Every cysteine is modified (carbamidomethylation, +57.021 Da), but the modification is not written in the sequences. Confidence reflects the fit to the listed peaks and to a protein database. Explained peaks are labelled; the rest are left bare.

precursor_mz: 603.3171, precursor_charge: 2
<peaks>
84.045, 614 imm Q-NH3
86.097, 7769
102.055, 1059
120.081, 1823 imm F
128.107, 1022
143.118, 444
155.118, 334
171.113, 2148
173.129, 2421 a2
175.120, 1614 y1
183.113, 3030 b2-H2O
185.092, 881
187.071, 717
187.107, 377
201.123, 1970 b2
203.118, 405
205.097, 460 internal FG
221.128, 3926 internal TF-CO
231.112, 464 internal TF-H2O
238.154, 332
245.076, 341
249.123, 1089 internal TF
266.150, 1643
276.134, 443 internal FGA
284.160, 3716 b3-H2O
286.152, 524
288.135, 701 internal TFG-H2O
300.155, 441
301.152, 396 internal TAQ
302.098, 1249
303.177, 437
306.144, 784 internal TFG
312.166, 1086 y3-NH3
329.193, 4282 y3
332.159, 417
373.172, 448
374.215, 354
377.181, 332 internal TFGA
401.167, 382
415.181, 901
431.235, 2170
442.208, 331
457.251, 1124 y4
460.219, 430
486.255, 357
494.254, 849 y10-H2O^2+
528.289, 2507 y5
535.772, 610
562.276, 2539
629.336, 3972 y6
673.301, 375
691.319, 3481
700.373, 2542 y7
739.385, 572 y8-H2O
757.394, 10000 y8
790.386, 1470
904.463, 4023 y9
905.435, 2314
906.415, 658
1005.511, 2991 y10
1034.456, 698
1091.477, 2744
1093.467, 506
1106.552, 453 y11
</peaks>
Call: VTTFGATAQPGR
Certainty: almost certain
Next best: none close
Modifications: none | Theoretical neutral mass: 1204.6200 Da | Error: -0.3 ppm | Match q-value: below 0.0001 | Organism: Caulobacter vibrioides | Precursor neutral mass: 1204.620 Da | Order not shown by the fragments: P10-G11
Probably co-isolated: IGEDVEMGAQR, charge 2, m/z 602.78; its peaks: b2 171.113, b3 300.155, y2 303.177, y3 374.215, b4 415.181, y4 431.235, y5 562.276, y6 691.319, y7 790.386, y9 1034.456, y10 1091.477

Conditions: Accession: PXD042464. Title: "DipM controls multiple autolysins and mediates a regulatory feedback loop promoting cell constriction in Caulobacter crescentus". The sample is from Caulobacter vibrioides. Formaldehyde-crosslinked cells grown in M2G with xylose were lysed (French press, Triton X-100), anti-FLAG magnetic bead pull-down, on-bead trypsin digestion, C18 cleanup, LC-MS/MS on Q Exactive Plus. The sample: strain: NA1000 derivative; material: cells; extract: anti-FLAG co-immunoprecipitation after formaldehyde crosslinking. The sample was digested using trypsin. The mass spectrometer used was Q Exactive Plus, with HCD as the fragmentation method.